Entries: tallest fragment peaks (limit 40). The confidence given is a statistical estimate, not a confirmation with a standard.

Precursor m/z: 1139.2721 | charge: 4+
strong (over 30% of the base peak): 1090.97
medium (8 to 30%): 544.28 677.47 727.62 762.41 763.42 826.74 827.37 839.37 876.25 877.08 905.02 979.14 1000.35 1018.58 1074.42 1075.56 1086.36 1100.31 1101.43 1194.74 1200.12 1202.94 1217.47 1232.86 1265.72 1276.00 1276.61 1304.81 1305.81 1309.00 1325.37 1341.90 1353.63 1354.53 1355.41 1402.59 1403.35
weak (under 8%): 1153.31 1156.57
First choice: (+229.16)-SQVPPFDSHEVAEVGFS(+79.97)S(+79.97)NDDEDK(+229.16)DDDVIEVTGK(+229.16) (low); or (+229.16)-SQVPPFDSHEVAEVGFSS(+79.97)NDDEDK(+229.16)DDDVIEVT(+79.97)GK(+229.16) (very low); or (+229.16)-SQVPPFDSHEVAEVGFS(+79.97)SNDDEDK(+229.16)DDDVIEVT(+79.97)GK(+229.16) (very low)
The fragments leave the site open.
Annotation, assuming the first:
762.41 y5
1018.58 y14++
1156.57 y26+++
544.28 b3
1000.35 b7
1353.63 b10
677.47 b10++
905.02 b15++
1202.94 b19++
1153.31 b19-H3PO4++
1402.59 y20++ or y21-H3PO4++
763.42 y5 M+1
1354.53 b10 M+1

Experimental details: Sample origin: Homo sapiens. Recorded for this sample: strain: HEK293T; material: cells; extract: phosphopeptide enrichment (Fe-NTA); fraction: 4. Proteolytic enzyme: trypsin. Fragmentation: CID; instrument: Orbitrap Fusion Lumos. Fragments were measured at unit resolution, so match them within 0.5 m/z.